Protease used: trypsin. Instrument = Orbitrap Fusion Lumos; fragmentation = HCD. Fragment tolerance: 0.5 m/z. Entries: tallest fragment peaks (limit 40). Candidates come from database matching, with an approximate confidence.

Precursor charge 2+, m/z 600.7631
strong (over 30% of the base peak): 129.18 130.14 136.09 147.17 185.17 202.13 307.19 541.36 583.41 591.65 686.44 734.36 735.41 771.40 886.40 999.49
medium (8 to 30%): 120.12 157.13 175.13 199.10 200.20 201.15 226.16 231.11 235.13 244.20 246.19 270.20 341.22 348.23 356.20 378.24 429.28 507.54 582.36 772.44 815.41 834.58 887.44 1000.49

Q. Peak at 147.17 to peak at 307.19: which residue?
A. The gap amounts to 160.02; the matching residue is cysteine (C) with carbamidomethylation at residue mass 160.03.

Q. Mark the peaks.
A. y1 +K (147.17), y2 +C(cam) (307.19), y3 +A (378.24), y4 +Y (541.36), y6 +TE (771.40), y7 +D (886.40), y8 +L (999.49), b2 +SN (202.13), y1-H2O (129.18), b2-NH3 (185.17), p-H2O(2+) (591.65), immonium Y (136.09), y6 iso1 (772.44), y7 iso1 (887.44), y8 iso1 (1000.49)

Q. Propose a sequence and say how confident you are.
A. SNLDTEYAC(cam)K (0.99)

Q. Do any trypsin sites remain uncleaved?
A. Missed cleavages: none.

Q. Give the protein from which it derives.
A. FERM domain-containing protein (A0A913XEA2), residues 8 to 17.

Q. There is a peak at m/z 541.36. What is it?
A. What appears at m/z 541.36 is y4, namely the last 4 residues (YACK), charge 1+.

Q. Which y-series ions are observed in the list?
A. y1, y2, y3, y4, y6, y7 and y8.